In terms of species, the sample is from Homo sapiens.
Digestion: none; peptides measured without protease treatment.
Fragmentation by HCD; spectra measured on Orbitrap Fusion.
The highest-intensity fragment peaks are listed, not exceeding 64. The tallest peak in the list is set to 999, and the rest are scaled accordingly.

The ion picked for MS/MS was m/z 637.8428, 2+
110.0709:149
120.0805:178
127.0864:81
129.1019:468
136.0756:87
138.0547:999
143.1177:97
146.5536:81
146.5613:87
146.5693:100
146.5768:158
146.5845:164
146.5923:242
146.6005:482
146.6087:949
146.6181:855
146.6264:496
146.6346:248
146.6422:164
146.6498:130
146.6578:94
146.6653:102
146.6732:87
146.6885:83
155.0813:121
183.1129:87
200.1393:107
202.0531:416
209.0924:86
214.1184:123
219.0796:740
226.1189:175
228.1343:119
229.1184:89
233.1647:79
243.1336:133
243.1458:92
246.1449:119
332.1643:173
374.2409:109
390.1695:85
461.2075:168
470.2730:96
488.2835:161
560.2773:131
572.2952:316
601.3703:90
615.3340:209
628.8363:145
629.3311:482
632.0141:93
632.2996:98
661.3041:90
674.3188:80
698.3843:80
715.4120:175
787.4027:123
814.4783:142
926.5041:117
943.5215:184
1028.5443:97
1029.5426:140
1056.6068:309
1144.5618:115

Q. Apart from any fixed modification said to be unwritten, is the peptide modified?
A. Yes; oxidation on M2.

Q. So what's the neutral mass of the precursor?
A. Neutral mass = 2 × (m/z − 1.00728) = 1273.671 Da.

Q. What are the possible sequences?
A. AM[Oxidation]IEVNINKNL
Match probability: 0.99
Other contenders: -

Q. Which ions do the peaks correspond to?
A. b2-CH4SO (155.0813), b2 (219.0796), y2-H2O (228.1343), y2-NH3 (229.1184), y2 (246.1449), b3 (332.1643), y3 (374.2409), internal-M[Oxidation]IE (390.1695), b4 (461.2075), y4-H2O (470.2730), y4 (488.2835), b5 (560.2773), b10++ (572.2952), y5 (601.3703), parent-H2O++ (628.8363), parent-NH3++ (629.3311), b6 (674.3188), y6-NH3 (698.3843), y6 (715.4120), b7 (787.4027), y7 (814.4783), y8-NH3 (926.5041), y8 (943.5215), b9 (1029.5426), y9 (1056.6068)

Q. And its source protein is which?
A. 3-hydroxy-3-methylglutaryl-coenzyme A reductase (HMGCR, P04035), residues 727 to 737.

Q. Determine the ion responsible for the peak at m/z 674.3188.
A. The ion at m/z 674.3188 is b6, corresponding to the first 6 residues (AMIEVN), charge 1+.

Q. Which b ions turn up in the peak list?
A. b2, b3, b4, b5, b6, b7, b9 and b10.